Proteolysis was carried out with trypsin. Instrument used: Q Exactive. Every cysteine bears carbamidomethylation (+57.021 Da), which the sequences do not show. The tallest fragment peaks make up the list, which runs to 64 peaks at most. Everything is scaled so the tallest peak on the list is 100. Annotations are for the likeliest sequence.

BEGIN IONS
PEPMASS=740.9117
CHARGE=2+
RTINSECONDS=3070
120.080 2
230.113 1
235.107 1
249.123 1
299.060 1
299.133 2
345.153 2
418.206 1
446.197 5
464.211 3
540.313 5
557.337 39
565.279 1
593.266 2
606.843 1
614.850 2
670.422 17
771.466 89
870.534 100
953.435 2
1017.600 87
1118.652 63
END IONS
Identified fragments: y5 at 557.337; y6 at 670.422; y7 at 771.466; y8 at 870.534; y9 at 1017.600; y10 at 1118.652; b2 at 235.107; b4 at 464.211; y5-NH3 at 540.313; y11-H2O++ at 614.850; b3-H2O at 345.153; b4-H2O at 446.197; b5-H2O at 593.266; internal-QT at 230.113; internal-TF at 249.123; imm F at 120.080
Best candidate: FSQTFVTIPATLR [99%]
Elemental formula: C69H109N17O19; Calculated mass: 1479.8086 Da; Precursor mass error: +0.2 ppm; Explained intensity: 98%; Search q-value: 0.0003; Precursor neutral mass: 1479.809 Da; Stretches of unproven order: F1-S2, P9-R13